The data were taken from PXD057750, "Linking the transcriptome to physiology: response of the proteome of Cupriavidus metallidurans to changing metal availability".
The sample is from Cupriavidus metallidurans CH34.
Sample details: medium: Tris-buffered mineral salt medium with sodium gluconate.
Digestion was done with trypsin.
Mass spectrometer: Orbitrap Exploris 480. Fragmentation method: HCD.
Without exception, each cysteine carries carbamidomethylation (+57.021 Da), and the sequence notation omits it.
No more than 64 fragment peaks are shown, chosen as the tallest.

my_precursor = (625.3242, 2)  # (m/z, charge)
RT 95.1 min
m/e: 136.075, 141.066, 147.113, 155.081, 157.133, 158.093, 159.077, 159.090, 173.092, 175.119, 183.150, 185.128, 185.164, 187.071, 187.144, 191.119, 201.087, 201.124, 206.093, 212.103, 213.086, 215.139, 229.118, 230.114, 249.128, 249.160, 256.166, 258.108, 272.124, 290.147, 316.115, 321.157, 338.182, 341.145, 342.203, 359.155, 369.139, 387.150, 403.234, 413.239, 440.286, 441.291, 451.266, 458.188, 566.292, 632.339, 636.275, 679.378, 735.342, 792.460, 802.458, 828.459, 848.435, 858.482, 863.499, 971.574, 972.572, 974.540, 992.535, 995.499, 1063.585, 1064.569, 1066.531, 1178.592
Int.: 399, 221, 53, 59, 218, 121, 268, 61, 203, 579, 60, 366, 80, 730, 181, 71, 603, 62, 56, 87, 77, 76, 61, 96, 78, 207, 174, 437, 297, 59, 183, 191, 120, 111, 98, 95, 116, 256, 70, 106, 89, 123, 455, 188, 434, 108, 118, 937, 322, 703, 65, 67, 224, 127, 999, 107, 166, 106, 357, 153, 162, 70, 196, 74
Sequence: ADAEAILDIYR (prob. 99%)
Modified residues: none
Theoretical neutral mass: 1248.6350 Da
Precursor mass error: -0.9 ppm
Bond coverage: 10 of 10
Protein match: N-acetyl-gamma-glutamyl-phosphate reductase (argC1, Q1LS42)
Species: Cupriavidus metallidurans
Order not fixed by the main ion series: none
Interpreted peaks: 863.499 (y7); 679.378 (y5); 187.071 (b2); 792.460 (y6); 201.087 (int. AE); 175.119 (y1); 451.266 (y3); 258.108 (b3); 566.292 (y4); 136.075 (Imm-Y); 992.535 (y8); 272.124 (int. AEA); 159.077 (a2); 387.150 (b4); 173.092 (int. AE-CO); 321.157 (y2-NH3); 458.188 (b5); 316.115 (int. DAE); 1063.585 (y9); 158.093 (y1-NH3); 338.182 (y2); 369.139 (b4-H2O); 413.239 (int. AILD); 342.203 (int. ILD); 230.114 (a3); 359.155 (a4); 1178.592 (y10); 201.124 (int. LD-CO); 229.118 (int. LD)
Likely co-fragmented peptide: LAAFLVNMSER [z=2] - 185.128 (b2); 256.166 (b3); 403.234 (b4); 636.275 (y5); 735.342 (y6); 995.499 (y8); 1066.531 (y9)